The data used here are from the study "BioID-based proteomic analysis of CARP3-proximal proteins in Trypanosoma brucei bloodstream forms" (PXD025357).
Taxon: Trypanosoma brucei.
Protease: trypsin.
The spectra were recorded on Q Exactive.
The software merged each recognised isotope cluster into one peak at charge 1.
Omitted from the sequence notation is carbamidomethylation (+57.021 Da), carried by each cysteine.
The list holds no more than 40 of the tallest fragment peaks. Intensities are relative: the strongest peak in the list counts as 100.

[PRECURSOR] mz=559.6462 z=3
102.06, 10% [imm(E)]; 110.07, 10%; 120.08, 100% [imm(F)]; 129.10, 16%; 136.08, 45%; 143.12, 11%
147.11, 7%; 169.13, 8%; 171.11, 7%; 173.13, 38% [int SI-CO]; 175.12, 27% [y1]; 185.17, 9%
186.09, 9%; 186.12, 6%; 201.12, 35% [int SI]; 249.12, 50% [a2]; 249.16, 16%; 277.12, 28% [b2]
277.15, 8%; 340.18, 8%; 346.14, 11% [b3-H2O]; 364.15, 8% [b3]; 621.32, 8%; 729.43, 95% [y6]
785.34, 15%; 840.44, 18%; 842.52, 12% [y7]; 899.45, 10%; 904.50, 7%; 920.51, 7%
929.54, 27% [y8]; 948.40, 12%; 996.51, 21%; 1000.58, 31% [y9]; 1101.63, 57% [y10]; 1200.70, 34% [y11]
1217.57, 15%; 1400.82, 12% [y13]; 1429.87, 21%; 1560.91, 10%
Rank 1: FESIVTASLPTKLDR [99%]
Chemical formula: C75H125N19O24
Calculated mass: 1675.9145 Da
Precursor error: +1.4 ppm
Cleavages seen: 9 of 14
Organism: Trypanosoma brucei
Neutral mass: 1675.917 Da